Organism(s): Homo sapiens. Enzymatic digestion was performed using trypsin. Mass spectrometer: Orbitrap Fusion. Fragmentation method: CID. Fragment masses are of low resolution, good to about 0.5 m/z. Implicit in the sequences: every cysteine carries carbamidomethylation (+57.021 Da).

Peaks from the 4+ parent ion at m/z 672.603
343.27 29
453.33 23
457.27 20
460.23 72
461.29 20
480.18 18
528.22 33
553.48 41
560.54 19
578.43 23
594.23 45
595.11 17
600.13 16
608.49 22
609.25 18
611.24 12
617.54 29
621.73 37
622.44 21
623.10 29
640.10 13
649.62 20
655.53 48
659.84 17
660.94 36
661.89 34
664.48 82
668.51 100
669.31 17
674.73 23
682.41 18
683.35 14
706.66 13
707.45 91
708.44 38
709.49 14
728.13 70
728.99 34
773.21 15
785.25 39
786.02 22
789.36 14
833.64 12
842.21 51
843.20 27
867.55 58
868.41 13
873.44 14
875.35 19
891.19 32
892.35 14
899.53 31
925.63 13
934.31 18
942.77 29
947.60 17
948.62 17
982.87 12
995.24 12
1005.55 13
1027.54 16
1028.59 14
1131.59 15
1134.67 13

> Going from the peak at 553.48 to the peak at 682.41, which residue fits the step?
Here the gap is 128.93, a match for glutamate (E) with its residue mass of 129.04.

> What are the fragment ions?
{"343.27": "y3 +PVK", "553.48": "y5 +PL", "682.41": "y6 +E", "1027.54": "y9 +DTE", "578.43": "y10²⁺ +K", "728.13": "y13²⁺ +LVS", "785.25": "y14²⁺ +N", "842.21": "y15²⁺ +N", "942.77": "y17²⁺ +SN", "594.23": "b5", "707.45": "b6 +L", "1005.55": "b9 +PSN", "560.54": "b10²⁺ +N", "617.54": "b11²⁺ +N", "873.44": "b8-H2O", "668.51": "precursor-H2O⁴⁺", "595.11": "b5 13C", "708.44": "b6 13C"}

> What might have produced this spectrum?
{"DIHLDLPSNNNLVSKDTEEPLPVK": "very high, 99%"}

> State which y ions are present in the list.
y3, y5, y6, y9, y10, y13, y14, y15 and y17.

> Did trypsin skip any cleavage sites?
1 in total, after K15.